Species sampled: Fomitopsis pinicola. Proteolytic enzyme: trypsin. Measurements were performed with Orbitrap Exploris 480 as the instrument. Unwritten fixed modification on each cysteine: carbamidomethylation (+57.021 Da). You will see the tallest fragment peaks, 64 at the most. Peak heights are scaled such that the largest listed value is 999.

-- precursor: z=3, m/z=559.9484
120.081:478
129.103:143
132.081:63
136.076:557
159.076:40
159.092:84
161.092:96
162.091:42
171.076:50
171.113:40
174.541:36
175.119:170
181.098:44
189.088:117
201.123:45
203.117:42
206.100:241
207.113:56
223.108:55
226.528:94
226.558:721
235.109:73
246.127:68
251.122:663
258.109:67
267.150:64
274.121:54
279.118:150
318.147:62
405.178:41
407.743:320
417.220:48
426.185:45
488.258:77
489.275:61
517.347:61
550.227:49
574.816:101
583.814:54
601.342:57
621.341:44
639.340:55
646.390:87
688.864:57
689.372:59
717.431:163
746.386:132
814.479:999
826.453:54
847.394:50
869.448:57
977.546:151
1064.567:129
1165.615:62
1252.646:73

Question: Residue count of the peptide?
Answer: 14 residues.

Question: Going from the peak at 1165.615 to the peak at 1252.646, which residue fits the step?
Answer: Here the gap is 87.031, a match for serine (S) with its residue mass of 87.032.

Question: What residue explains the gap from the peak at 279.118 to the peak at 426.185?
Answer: Observed difference: 147.067. Matching residue: phenylalanine (F). Residue mass: 147.068.

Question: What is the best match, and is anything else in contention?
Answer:
1) MFFSTSYPAELTKR - confident, 99%

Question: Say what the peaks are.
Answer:
Imm-F 120.08
Imm-Y 136.08
int(ST-28) 161.09
int(ST-18) 171.08
y(1) 175.12
int(ST) 189.09
int(FS-28) 207.11
int(FS) 235.11
a(2) 251.12
b(2) 279.12
y(7)^2 407.74
b(3) 426.19
y(8)^2 489.28
y(4) 517.35
y(5) 646.39
y(6) 717.43
y(7) 814.48
y(8) 977.55
y(9) 1064.57
y(10) 1165.62
y(11) 1252.65